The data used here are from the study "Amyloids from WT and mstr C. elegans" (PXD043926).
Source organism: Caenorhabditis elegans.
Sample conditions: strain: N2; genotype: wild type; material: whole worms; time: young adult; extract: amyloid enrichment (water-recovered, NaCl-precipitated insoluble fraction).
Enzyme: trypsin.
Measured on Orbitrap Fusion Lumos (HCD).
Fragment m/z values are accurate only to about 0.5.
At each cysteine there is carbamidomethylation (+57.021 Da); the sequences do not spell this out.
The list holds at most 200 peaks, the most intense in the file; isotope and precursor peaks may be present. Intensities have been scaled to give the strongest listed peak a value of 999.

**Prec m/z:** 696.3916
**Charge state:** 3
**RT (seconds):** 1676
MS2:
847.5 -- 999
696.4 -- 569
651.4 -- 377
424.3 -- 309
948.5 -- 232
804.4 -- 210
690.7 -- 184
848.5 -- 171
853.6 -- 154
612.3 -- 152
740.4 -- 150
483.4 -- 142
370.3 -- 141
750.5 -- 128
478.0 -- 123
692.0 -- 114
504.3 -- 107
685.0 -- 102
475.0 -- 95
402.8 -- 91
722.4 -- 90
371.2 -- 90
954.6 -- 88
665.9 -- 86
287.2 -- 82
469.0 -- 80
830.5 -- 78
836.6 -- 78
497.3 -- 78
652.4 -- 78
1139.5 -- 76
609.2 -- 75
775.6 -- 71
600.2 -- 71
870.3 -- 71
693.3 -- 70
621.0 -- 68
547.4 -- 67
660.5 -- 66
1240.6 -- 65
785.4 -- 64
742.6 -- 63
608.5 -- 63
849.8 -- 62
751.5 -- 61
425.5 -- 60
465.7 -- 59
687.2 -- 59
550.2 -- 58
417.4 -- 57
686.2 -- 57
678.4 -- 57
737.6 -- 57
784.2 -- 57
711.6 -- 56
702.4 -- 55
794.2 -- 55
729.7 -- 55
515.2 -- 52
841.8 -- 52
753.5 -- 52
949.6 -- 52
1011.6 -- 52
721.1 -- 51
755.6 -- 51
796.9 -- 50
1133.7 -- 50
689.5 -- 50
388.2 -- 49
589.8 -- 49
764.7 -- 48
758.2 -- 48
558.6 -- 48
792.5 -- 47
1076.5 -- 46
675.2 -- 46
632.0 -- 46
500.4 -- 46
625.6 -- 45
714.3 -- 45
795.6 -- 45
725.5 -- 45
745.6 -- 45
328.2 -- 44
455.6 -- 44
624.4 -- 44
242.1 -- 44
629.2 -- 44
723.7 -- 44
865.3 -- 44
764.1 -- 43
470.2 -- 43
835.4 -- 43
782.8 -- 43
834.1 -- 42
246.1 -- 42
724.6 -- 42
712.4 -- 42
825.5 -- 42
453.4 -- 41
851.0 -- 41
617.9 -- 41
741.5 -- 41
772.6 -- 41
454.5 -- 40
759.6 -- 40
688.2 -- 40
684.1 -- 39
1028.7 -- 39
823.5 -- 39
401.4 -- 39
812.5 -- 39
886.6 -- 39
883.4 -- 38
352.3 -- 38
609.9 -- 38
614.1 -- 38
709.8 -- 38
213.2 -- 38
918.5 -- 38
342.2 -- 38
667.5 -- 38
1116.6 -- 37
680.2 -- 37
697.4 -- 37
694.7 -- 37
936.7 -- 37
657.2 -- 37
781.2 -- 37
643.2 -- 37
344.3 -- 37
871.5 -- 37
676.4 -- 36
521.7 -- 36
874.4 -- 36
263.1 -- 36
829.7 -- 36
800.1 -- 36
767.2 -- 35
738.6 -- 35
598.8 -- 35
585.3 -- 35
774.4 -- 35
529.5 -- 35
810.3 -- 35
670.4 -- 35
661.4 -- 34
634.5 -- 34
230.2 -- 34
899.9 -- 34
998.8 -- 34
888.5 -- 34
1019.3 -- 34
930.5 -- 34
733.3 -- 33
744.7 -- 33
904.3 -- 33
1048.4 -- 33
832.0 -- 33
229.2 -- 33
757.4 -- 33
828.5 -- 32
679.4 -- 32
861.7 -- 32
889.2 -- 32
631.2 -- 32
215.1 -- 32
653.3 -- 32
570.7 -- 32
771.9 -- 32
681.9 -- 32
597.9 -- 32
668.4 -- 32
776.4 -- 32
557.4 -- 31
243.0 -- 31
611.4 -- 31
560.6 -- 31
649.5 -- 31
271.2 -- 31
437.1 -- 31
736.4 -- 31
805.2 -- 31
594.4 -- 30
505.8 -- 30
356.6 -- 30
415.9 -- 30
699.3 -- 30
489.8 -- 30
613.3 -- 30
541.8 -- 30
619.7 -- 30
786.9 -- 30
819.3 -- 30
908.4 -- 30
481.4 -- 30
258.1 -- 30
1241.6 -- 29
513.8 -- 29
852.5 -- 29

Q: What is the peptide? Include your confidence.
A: AAKVLEQLTGQTPVFSK(+43.01)AR
Probability: 90%

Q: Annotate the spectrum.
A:
b3+ 271.2
b4+ 370.3
y7++ 424.3
b9-H2O++ 469.0
y8++ 475.0
b9++ 478.0
b5+ 483.4
y4+ 504.3
y5+ 651.4
y5+ isotope 652.4
precursor-H2O+++ 690.7
b7-H2O+ 722.4
b7+ 740.4
b7+ isotope 741.5
y6+ 750.5
y6+ isotope 751.5
y7+ 847.5
y7+ isotope 848.5
b8+ 853.6
y8+ 948.5
y8+ isotope 949.6
b9+ 954.6
y10+ 1133.7